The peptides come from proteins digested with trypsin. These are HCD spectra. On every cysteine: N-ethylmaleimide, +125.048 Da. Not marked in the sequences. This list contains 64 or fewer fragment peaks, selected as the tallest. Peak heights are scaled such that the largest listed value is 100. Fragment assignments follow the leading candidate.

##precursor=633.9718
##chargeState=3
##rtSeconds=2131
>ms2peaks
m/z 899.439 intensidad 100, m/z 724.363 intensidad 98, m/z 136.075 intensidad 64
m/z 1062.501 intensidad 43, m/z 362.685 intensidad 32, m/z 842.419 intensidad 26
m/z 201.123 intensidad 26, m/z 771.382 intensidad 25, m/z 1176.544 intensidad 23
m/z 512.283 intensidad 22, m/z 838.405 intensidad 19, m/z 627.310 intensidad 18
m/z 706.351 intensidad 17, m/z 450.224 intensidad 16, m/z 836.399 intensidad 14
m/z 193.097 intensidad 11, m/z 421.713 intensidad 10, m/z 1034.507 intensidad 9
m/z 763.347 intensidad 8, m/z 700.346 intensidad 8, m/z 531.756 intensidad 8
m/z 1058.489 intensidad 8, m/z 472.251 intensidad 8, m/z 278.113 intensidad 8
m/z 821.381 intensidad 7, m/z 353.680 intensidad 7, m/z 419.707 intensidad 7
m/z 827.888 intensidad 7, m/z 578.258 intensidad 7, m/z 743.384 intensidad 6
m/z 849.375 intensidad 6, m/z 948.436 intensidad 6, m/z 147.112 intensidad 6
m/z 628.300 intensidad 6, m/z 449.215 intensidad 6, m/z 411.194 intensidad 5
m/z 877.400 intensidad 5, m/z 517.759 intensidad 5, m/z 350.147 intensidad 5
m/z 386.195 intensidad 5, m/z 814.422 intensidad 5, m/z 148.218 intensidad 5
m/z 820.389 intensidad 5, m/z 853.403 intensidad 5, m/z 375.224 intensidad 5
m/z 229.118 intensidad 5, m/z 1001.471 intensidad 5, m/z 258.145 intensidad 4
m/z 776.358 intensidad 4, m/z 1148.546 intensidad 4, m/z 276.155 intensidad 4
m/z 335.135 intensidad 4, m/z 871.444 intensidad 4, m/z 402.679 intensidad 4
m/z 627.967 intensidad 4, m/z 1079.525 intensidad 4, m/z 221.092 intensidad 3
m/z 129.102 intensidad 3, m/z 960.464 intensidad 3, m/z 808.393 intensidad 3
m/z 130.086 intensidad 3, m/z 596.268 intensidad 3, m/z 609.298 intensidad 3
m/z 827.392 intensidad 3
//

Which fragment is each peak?
129.102 is y1-H2O; 130.086 is y1-NH3; 136.075 is imm. Y; 147.112 is y1; 193.097 is GY-CO internal; 201.123 is a2; 221.092 is GY internal; 229.118 is b2; 258.145 is y2-H2O; 276.155 is y2; 278.113 is YN internal; 335.135 is GYN internal; 350.147 is PDH internal; 353.680 is y6-H2O^2; 362.685 is y6^2; 375.224 is y3; 386.195 is b7^2; 411.194 is y7-NH3^2; 419.707 is y7^2; 421.713 is b8^2; 449.215 is PDHV internal; 450.224 is b9^2; 472.251 is b4; 512.283 is y4; 531.756 is b10^2; 578.258 is PDHVE internal; 609.298 is y5-H2O; 627.310 is y5; 627.967 is precursor-H2O^3; 628.300 is precursor-NH3^3; 700.346 is b6; 706.351 is y6-H2O; 724.363 is y6; 743.384 is a7; 763.347 is b14^2; 771.382 is b7; 814.422 is a8; 820.389 is y7-H2O; 821.381 is y7-NH3; 827.392 is y15-H2O^2; 827.888 is y15-NH3^2; 836.399 is y15^2; 838.405 is y7; 842.419 is b8; 871.444 is a9; 877.400 is b16^2; 899.439 is b9; 1001.471 is y8; 1034.507 is a10; 1058.489 is y9; 1062.501 is b10; 1148.546 is a11; 1176.544 is b11

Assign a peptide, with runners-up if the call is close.
DLSRPMAAGYNPDHVEK
Probability: 0.99

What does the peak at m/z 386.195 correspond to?
Assignment for m/z 386.195: b7^2, i.e. the first 7 residues (DLSRPMA), charge 2+.